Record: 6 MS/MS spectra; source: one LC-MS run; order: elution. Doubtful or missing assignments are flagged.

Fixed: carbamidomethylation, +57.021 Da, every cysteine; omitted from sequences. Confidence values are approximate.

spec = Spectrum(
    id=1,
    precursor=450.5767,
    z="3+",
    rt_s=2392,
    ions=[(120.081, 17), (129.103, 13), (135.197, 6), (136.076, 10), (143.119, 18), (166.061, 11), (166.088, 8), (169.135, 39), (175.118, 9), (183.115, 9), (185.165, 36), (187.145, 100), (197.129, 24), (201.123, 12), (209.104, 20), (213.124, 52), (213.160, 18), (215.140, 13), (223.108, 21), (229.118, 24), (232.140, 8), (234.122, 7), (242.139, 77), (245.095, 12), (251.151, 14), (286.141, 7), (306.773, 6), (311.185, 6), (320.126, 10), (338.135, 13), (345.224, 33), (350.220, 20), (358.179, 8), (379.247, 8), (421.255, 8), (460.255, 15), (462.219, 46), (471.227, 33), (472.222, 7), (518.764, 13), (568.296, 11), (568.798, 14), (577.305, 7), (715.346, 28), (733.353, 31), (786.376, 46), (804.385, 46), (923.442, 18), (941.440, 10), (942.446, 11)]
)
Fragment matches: none
Rank 1: unassigned

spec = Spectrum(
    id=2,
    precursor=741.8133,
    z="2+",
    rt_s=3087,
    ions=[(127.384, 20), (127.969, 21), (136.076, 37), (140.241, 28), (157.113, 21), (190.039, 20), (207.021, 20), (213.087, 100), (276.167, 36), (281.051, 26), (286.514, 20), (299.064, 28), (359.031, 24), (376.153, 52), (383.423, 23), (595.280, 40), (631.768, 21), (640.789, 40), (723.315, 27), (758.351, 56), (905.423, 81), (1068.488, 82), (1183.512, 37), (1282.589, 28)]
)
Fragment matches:
276.167	y2
595.280	y4
758.351	y5
905.423	y6
1068.488	y7
1183.512	y8
640.789	y9 2+
631.768	y9-H2O 2+
213.087	internal-DP
376.153	internal-PDY
136.076	Y immonium
Rank 1: SDPDYFYTW[Dioxidation]TR
Estimated probability: 85%
Calculated mass: 1481.6099 Da

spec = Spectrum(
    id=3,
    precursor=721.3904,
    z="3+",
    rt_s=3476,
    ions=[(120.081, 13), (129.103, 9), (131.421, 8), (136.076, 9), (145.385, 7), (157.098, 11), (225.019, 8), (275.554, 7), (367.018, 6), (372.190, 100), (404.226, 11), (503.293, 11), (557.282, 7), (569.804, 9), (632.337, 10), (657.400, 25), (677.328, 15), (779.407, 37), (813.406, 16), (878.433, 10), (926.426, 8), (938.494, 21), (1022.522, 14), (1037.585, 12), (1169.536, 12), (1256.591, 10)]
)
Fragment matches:
404.226	y4
503.293	y5
632.337	y6
779.407	y7
1022.522	y10
938.494	b9
569.804	b11 2+
120.081	F immonium
Rank 1: VVATHTSLEVTSGVFEVTGAR at M+2
Estimated probability: 90%
Calculated mass: 2159.1222 Da

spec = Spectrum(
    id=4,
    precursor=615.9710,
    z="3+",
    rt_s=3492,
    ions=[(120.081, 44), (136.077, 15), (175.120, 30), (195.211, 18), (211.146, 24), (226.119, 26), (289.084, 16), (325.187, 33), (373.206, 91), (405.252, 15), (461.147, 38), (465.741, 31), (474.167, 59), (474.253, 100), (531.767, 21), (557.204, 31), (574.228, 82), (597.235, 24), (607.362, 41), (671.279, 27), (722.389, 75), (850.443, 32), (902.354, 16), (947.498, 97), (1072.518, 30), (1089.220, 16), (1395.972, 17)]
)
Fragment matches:
175.120	y1
607.362	y5
722.389	y6
850.443	y7
947.498	y8
474.253	y8 2+
461.147	b4
574.228	b5
671.279	b6
465.741	y8-NH3 2+
557.204	b5-NH3
211.146	internal-LP
226.119	internal-PQ
325.187	internal-NLP
136.077	Y immonium
Rank 1: CEGNLPINPQDGVYIR at M+1
Estimated probability: 98%
Calculated mass: 1843.8887 Da

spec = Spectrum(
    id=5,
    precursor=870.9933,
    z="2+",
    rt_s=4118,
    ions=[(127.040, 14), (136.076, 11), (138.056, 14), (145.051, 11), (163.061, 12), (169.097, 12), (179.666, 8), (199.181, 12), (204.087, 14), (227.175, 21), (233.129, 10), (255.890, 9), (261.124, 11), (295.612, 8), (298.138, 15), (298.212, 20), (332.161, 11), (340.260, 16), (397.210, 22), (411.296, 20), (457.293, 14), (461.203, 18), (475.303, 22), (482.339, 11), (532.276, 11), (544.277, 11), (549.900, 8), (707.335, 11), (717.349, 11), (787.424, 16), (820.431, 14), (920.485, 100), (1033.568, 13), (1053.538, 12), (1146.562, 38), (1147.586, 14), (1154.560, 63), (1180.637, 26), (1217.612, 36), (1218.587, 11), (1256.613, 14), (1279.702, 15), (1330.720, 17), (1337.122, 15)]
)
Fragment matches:
787.424	y7
1146.562	y11
227.175	b2
340.260	b3
411.296	b4
199.181	a2
298.212	internal-LLA
Rank 1: LLLALAGNSTPSVEDIK
Estimated probability: 90%
Calculated mass: 1739.9669 Da

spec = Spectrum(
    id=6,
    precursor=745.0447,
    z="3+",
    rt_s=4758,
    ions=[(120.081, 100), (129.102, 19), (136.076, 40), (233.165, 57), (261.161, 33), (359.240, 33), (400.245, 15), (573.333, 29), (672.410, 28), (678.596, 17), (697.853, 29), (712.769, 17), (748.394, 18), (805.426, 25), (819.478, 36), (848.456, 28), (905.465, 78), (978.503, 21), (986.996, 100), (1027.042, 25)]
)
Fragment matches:
359.240	y3
573.333	y5
672.410	y6
819.478	y7
697.853	y12 2+
748.394	y13 2+
848.456	y15 2+
905.465	y16 2+
986.996	y17 2+
261.161	b2
233.165	a2
120.081	F immonium
136.076	Y immonium
Rank 1: LFYNSLTPAEQQFVVDAIR and a sodium ion in place of a proton (+21.982 Da), position not fixed by the fragments
Estimated probability: 40%

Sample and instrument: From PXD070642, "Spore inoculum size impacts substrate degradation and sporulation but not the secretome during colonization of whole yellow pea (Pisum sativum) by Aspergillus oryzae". The study covers Lathyrus oleraceus and Aspergillus oryzae RIB40. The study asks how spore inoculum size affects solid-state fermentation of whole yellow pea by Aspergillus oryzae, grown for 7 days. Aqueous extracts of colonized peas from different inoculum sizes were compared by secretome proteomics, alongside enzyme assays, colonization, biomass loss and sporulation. Recorded for this sample: material: aqueous extract of colonized pea; time: 7 days; medium: whole yellow pea (solid-state fermentation). Cleaved with trypsin. What were the spectra measured on? Orbitrap Exploris 480.